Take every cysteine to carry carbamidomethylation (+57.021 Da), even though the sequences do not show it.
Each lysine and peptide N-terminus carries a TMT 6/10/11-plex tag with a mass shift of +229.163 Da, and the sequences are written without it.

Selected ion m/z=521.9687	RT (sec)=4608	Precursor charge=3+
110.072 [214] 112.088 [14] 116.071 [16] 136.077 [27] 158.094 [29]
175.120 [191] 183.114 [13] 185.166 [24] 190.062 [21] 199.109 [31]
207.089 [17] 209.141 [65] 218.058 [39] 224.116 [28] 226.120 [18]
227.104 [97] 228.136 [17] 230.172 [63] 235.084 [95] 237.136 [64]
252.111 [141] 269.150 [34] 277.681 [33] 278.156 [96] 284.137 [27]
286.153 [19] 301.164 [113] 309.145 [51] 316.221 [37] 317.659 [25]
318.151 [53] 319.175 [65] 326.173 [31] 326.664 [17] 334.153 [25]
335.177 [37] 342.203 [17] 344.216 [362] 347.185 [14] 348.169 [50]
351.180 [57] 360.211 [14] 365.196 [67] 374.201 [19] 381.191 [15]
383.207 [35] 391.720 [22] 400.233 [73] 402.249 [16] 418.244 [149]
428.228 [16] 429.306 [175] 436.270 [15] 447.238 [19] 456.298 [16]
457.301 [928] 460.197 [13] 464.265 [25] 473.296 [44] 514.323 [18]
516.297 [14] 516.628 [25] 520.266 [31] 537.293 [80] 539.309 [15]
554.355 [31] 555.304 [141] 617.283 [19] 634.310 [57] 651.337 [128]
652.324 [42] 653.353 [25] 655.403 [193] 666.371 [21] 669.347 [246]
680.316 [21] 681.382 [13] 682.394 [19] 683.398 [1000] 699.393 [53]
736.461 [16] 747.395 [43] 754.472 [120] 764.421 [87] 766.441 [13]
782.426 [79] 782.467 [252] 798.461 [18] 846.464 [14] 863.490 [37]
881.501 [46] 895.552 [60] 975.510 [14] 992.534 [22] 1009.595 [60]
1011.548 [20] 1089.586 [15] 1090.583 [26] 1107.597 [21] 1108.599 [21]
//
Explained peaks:
175.120  y1 +R
402.249  y3 +VQ
555.304  y4 +H[Oxidation]
278.156  y4++
669.347  y5 +N
335.177  y5++
782.426  y6 +L
391.720  y6++
881.501  y7 +V
1107.597  y9 +PE
344.216  b1 +N
457.301  b2 +L
554.355  b3 +P
683.398  b4 +E
782.467  b5 +V
895.552  b6 +L
1009.595  b7 +N
158.094  y1-NH3
286.153  y2-NH3
537.293  y4-H2O
652.324  y5-NH3
326.664  y5-NH3++
383.207  y6-NH3++
992.534  y8-H2O
1089.586  y9-H2O
666.371  b4-NH3
316.221  a1
429.306  a2
655.403  a4
754.472  a5
516.297  prec-NH3+++
199.109  internal PE-CO
227.104  internal PE
228.136  internal LN
326.173  internal PEV
342.203  internal EVL
381.191  internal LNH[Oxidation]
110.072  imm(H)
112.088  imm(R-NH3)
230.172  tag ion
516.628  prec-NH3+++ iso1
1108.599  y9 iso1
Matches:
#1 NLPEVLNH[Oxidation]VQR, 0.35

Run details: Source species: Desulfitobacterium hafniense DCB-2. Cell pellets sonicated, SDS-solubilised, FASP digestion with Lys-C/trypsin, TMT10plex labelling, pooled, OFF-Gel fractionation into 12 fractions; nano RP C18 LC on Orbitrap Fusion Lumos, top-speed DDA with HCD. Experimental condition: strain: DCB-2; material: cells; extract: OFF-Gel peptide fraction; fraction: 09. The peptides result from digestion with trypsin. The instrument was Orbitrap Fusion Lumos, and the fragmentation method was HCD.